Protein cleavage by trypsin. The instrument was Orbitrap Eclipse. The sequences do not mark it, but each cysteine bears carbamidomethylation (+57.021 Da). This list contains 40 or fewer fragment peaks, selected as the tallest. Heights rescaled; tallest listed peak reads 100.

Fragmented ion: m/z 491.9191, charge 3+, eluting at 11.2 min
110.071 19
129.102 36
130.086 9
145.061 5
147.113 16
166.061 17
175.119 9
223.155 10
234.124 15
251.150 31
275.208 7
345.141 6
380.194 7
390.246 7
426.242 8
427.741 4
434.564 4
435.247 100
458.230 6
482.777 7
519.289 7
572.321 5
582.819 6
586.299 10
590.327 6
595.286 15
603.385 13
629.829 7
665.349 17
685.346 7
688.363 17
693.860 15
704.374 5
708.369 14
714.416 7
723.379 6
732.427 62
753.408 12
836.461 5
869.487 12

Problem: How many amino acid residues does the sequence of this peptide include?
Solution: 14 residues.

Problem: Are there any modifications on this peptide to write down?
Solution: Modifications to report: none.

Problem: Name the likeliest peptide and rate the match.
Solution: SGADRVPSNAESKR
Estimated confidence: 99%

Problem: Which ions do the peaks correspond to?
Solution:
665.349	y12 2+
693.860	y13 2+
586.299	b6
175.119	y1
685.346	y13-NH3 2+
390.246	y3
629.829	y11 2+
519.289	y4
590.327	y5
572.321	y10 2+
145.061	b2
704.374	y6

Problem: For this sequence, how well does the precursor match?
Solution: Taking 491.9183 as the calculated m/z, the error equals +1.6 ppm.

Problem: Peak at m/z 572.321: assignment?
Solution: That's y10 2+ at m/z 572.321, in other words the last 10 residues (RVPSNAESKR), charge 2+.

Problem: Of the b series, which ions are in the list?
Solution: b2 and b6.

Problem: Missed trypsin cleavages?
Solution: 2, namely after R5 and K13.